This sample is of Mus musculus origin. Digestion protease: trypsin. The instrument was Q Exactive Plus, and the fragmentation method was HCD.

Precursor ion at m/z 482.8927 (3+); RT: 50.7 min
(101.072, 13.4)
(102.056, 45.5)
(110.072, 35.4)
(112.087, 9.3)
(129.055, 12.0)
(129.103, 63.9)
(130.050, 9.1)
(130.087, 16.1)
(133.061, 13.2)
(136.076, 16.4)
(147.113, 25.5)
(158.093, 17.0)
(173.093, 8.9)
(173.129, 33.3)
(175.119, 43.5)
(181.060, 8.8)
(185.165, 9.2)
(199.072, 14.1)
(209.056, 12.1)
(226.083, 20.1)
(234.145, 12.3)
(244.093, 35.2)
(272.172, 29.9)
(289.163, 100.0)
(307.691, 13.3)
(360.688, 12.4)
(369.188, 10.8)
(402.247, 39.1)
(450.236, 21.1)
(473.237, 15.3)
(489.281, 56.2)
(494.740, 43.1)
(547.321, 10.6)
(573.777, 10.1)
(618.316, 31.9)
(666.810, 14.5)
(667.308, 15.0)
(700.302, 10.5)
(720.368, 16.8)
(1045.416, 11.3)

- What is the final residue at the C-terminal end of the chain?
  Arginine, R.

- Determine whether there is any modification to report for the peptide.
  No, none to report.

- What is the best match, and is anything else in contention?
    NGERQDEESLGGR 99%

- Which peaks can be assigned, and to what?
  - immonium Q, 101.072
- immonium E, 102.056
- immonium R-NH3, 112.087
- y1-NH3, 158.093
- y1, 175.119
- y3, 289.163
- y4, 402.247
- y5, 489.281
- y10²⁺, 573.777
- y6, 618.316
- y12²⁺, 666.810
- y12²⁺ 13C, 667.308
- b6, 700.302
- b9, 1045.416